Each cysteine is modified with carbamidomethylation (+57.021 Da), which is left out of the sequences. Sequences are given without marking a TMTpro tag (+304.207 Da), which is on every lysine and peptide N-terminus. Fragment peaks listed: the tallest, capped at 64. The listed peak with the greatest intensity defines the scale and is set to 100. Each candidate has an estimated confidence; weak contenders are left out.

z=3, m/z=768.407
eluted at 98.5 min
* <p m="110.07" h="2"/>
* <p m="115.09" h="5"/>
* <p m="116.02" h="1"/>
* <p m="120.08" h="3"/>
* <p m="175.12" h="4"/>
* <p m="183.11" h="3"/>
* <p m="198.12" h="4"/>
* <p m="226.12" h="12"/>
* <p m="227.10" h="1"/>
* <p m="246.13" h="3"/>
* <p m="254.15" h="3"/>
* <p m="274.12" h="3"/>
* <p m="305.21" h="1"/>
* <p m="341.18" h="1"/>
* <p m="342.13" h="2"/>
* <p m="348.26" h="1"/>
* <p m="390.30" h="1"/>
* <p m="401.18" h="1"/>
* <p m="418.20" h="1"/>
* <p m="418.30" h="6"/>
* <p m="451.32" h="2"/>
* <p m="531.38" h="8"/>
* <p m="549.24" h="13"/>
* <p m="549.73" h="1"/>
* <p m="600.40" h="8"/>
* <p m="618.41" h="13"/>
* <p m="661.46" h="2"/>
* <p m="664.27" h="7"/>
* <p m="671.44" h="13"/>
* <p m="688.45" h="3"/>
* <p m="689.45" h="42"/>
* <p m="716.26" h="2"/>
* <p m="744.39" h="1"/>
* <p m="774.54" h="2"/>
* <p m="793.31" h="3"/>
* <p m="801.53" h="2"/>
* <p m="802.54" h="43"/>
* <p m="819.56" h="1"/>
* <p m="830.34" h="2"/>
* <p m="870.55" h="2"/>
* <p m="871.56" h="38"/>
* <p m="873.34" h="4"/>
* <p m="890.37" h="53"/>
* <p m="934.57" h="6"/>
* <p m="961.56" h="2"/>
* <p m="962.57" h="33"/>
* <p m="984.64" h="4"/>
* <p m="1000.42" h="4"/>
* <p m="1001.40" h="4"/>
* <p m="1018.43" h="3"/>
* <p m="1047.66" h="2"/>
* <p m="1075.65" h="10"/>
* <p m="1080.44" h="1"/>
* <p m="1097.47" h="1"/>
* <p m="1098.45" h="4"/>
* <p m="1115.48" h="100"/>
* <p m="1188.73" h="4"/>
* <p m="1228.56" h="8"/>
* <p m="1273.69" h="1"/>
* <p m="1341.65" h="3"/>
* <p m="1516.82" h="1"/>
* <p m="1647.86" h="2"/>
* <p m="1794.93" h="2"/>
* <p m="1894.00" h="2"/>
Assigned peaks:
  175.12 y(1)
  418.20 y(3)
  549.24 y(4)
  664.27 y(5)
  793.31 y(6)
  890.37 y(7)
  1018.43 y(8)
  1115.48 y(9)
  1228.56 y(10)
  1341.65 y(11)
  418.30 b(1)
  531.38 b(2)
  618.41 b(3)
  689.45 b(4)
  802.54 b(5)
  962.57 b(6)
  1075.65 b(7)
  1188.73 b(8)
  401.18 y(3)-NH3
  873.34 y(7)-NH3
  1000.42 y(8)-H2O
  1001.40 y(8)-NH3
  1097.47 y(9)-H2O
  1098.45 y(9)-NH3
  549.73 y(9)-NH3++
  600.40 b(3)-H2O
  671.44 b(4)-H2O
  390.30 a(1)
  661.46 a(4)
  774.54 a(5)
  934.57 a(6)
  1047.66 a(7)
  198.12 internal-PQ-CO
  226.12 internal-PQ
  227.10 internal-PE
  246.13 internal-LC-CO
  274.12 internal-LC
  342.13 internal-PED
  716.26 internal-PEDMNE
  305.21 intact tag
Ranked matches:
#1 LLSALCILPQPEDMNER	very high
Monoisotopic mass: 2302.1986 Da
Cleavages seen: 15 of 16
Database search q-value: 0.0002
Order taken from the database: N15-E16

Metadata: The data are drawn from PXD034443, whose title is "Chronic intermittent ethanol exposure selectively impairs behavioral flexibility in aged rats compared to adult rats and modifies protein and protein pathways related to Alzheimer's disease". Taxonomy: Rattus norvegicus. Sample details: material: hippocampus; time: aged (70 weeks old at start); tmt mix: ethanol gavage and water gavage rats; fraction: 16. The digest was prepared with trypsin. Instrument for these spectra: Q Exactive HF.